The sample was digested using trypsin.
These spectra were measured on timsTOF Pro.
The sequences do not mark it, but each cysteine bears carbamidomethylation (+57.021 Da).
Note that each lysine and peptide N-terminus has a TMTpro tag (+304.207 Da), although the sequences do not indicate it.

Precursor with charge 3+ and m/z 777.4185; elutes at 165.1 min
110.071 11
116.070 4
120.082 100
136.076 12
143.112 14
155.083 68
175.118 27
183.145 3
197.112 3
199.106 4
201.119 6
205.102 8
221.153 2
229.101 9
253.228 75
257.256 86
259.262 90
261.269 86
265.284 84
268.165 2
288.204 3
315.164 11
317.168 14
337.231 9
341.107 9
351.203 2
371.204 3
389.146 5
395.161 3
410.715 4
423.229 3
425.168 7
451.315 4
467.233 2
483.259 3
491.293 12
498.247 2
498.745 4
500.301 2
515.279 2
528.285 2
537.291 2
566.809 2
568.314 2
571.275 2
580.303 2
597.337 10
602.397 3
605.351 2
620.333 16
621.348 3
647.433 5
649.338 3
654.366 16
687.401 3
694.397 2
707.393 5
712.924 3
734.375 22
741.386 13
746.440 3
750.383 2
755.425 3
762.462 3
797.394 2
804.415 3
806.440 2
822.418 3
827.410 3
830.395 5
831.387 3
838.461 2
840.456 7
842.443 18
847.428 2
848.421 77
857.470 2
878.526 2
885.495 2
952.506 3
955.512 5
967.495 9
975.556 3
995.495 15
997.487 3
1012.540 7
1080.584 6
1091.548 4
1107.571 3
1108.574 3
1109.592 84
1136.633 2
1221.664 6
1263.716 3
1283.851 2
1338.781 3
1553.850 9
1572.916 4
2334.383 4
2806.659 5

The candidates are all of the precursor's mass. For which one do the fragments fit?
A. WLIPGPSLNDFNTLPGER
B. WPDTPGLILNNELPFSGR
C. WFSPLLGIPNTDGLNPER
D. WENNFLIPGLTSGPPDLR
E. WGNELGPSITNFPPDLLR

Selected: D, WENNFLIPGLTSGPPDLR. b and y ions matched in the spectrum: 2 for A, 3 for B, 2 for C, 17 for D and 3 for E.

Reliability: firm, 99%
Assignments: 120.08 is imm F | 1109.59 is y11 | 848.42 is b4 | 175.12 is y1 | 734.38 is b3 | 842.44 is y8 | 654.37 is y6 | 620.33 is b2 | 995.50 is b5 | 741.39 is y7 | 491.29 is b1 | 597.34 is y5 | 967.50 is a5 | 1012.54 is y10 | 1080.58 is a6 | 1221.66 is b7 | 955.51 is y9 | 830.40 is b4-H2O | 1091.55 is b6-NH3 | 831.39 is b4-NH3 | 1108.57 is b6 | 371.20 is y7 2+ | 483.26 is y4-NH3 | 288.20 is y2 | 268.17 is internal IPG | 580.30 is y5-NH3